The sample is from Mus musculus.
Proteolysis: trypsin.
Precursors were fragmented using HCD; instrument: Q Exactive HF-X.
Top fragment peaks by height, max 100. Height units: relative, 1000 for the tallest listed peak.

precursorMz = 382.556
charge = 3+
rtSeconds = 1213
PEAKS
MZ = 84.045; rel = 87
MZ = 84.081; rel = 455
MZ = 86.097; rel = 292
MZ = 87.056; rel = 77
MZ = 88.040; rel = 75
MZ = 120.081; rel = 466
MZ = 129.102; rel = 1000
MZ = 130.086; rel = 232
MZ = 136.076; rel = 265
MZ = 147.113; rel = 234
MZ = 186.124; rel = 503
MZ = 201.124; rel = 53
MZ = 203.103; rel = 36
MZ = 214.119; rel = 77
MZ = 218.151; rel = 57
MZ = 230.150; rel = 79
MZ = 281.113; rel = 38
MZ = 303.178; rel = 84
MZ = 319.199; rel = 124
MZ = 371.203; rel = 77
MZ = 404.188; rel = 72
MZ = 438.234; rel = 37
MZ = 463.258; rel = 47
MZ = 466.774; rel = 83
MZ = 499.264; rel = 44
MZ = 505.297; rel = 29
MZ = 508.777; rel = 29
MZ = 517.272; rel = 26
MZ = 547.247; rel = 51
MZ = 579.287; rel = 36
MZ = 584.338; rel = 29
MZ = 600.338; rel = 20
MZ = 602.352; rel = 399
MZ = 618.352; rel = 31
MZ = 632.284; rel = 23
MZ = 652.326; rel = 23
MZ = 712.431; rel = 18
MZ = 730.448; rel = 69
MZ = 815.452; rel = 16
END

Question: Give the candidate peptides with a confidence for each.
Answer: NVTTKPSVTAK
Reliability: very strong
Other contenders: none close

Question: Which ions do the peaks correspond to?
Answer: 129.102 (y1-18), 186.124 (a2), 84.081 (K-17 immonium), 602.352 (y6), 147.113 (y1), 130.086 (y1-17), 319.199 (y3), 466.774 (y9^2), 214.119 (b2), 87.056 (a1), 730.448 (y7), 218.151 (y2), 201.124 (y2-17), 584.338 (y6-18), 505.297 (y5), 712.431 (y7-18)

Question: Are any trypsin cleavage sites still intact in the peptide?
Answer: It has none.

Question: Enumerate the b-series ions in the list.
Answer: b2.

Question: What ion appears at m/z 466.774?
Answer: m/z: 466.774 | Ion: y9^2 | Description: the last 9 residues (TTKPSVTAK), charge 2+

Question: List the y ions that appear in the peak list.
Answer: y1, y2, y3, y5, y6, y7 and y9.